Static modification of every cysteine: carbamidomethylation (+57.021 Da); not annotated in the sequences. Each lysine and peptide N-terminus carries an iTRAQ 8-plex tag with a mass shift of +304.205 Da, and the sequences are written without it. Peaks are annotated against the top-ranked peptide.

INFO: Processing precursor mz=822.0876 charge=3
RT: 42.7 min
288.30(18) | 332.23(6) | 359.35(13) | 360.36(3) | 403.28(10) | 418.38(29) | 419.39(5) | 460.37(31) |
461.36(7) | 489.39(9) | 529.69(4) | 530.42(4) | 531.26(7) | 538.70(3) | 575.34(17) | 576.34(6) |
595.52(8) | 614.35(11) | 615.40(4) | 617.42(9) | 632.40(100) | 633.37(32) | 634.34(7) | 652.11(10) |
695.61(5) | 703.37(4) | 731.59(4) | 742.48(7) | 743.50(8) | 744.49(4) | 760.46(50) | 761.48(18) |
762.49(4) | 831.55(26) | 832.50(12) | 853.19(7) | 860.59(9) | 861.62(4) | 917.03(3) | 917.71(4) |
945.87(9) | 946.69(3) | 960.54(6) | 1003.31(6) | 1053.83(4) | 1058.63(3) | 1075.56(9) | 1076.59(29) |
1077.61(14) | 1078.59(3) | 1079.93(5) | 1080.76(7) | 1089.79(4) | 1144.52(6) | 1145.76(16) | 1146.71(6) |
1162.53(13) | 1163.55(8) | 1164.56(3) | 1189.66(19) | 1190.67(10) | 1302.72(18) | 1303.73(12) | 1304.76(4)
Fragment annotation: 288.30 [y2+ +LR]; 359.35 [y3+ +A]; 460.37 [y4+ +T]; 575.34 [y5+ +D]; 632.40 [y6+ +G]; 760.46 [y7+ +Q]; 831.55 [y8+ +A]; 960.54 [y9+ +E]; 1075.56 [y10+ +D]; 1162.53 [y11+ +S]; 418.38 [b1+ +I]; 489.39 [b2+ +A]; 617.42 [b3+ +Q]; 731.59 [b4+ +N]; 860.59 [b5+ +E]; 1076.59 [b7+ +SE]; 1189.66 [b8+ +L]; 595.52 [b8++]; 1302.72 [b9+ +I]; 652.11 [b9++]; 853.19 [b13++]; 917.03 [b14++ +Q]; 945.87 [b15++ +G]; 1145.76 [b19++]; 614.35 [y6-H2O+]; 742.48 [y7-H2O+]; 743.50 [y7-NH3+]; 360.36 [y3+ 13C]; 419.39 [b1+ 13C]; 576.34 [y5+ 13C]; 633.37 [y6+ 13C]; 744.49 [y7-NH3+ 13C]; 761.48 [y7+ 13C]; 832.50 [y8+ 13C]; 861.62 [b5+ 13C]; 1077.61 [b7+ 13C]; 1163.55 [y11+ 13C]; 1190.67 [b8+ 13C]; 1303.73 [b9+ 13C]
Call: IAQNESELISDEAQGDTALR 99%
PTMs: only the fixed ones; Calculated monoisotopic mass: 2463.2396 Da; Mass error: +0.6 ppm; Matched intensity: 83%; Bonds covered: 18 of 19; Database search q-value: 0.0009; Residues whose order the peaks leave open: S6-E7

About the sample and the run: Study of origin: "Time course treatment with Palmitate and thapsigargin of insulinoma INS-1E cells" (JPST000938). The biological source of the sample is Rattus rattus. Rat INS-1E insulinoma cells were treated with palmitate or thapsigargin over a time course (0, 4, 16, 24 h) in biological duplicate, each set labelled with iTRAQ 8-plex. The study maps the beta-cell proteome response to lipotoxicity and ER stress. The sample: material: INS-1E insulinoma cells; strain: INS-1E. Proteolytic enzyme: trypsin. The instrument in this experiment was LTQ Orbitrap Velos; ions were fragmented by CID. MS2 resolution: low (0.5 m/z tolerance).